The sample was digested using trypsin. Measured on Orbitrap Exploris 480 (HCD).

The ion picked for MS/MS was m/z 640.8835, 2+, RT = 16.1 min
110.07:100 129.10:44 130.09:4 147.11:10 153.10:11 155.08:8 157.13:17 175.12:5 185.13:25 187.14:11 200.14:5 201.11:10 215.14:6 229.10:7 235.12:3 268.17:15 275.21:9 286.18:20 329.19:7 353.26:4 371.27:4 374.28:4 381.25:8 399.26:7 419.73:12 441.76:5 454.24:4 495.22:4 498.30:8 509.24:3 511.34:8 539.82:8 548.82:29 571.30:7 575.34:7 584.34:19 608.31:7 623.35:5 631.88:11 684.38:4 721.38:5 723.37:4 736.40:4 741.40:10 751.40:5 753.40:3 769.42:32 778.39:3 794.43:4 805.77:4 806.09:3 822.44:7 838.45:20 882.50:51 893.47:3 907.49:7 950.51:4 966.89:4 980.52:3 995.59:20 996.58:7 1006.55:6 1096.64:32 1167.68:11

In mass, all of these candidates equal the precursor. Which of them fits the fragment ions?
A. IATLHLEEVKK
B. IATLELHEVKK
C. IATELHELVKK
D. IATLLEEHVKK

Best fit: D

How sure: almost certain
Ions assigned:
imm. H 110.07
y7 882.50
y1-H2O 129.10
y6 769.42
y9 1096.64
y9++ 548.82
b2 185.13
y8 995.59
b3 286.18
y10++ 584.34
a2 157.13
b3-H2O 268.17
TL-CO internal 187.14
y10 1167.68
prec-H2O++ 631.88
y1 147.11
y2 275.21
y4 511.34
b4-H2O 381.25
y8++ 498.30
y9-H2O++ 539.82
b8 907.49
y10-H2O++ 575.34
b4 399.26
b9 1006.55
TL internal 215.14
y7++ 441.76
y5-NH3 623.35
EEHV internal 495.22
a4 371.27
y3 374.28
y1-NH3 130.09
b8++ 454.24
LEEH internal 509.24